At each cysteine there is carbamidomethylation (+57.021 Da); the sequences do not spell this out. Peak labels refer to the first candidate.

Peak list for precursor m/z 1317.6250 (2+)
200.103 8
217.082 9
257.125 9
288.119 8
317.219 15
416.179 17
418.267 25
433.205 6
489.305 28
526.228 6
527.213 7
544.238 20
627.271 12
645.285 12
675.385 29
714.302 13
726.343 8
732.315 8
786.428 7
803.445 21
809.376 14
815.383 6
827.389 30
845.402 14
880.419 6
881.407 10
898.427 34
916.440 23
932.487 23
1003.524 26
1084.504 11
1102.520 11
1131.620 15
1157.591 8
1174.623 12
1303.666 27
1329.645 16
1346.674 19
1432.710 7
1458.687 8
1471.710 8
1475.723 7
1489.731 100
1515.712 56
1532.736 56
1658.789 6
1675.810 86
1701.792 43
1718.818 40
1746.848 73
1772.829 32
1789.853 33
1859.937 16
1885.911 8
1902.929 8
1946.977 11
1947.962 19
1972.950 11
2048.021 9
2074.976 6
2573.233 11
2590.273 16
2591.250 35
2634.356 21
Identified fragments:
y3 317.219
y4 418.267
y5 489.305
y6 675.385
y7 803.445
y8 932.487
y9 1003.524
y10 1174.623
y12 1346.674
y13 1475.723
y14 1532.736
y15 1718.818
y16 1789.853
y17 1902.929
b2 217.082
b3 288.119
b4 416.179
b5 544.238
b6 645.285
b7 732.315
b8 845.402
b9 916.440
b10 1102.520
y10-NH3 1157.591
y12-NH3 1329.645
y13-NH3 1458.687
y14-NH3 1515.712
y15-NH3 1701.792
y16-NH3 1772.829
y17-NH3 1885.911
y18-NH3 1972.950
b5-H2O 526.228
b5-NH3 527.213
b6-H2O 627.271
b7-H2O 714.302
b8-H2O 827.389
b9-H2O 898.427
b10-H2O 1084.504
int(AQ) 200.103
int(QQ) 257.125
Best hit: TDAQQTSLAWGEGDK(carb)AEQWATGLK, probability 0.90
Modified residues: carbamylation on K15
Elemental formula: C113H172N32O41
Monoisotopic mass: 2633.2358 Da
Error: -0.1 ppm
Share of listed intensity explained: 60%
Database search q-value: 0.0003

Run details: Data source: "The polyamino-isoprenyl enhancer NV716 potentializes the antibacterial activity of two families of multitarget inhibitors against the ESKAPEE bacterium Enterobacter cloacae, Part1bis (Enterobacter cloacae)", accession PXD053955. The specimen is from Enterobacter cloacae. Conditions of this sample: strain: ATCC 23355; material: cell lysate; extract: streptavidin enrichment of click-labelled proteins. The sample was digested using trypsin. Spectrometer: Q Exactive Plus. These are deconvoluted peaks, so an ion of higher charge, the precursor included, can appear at its 1+ m/z.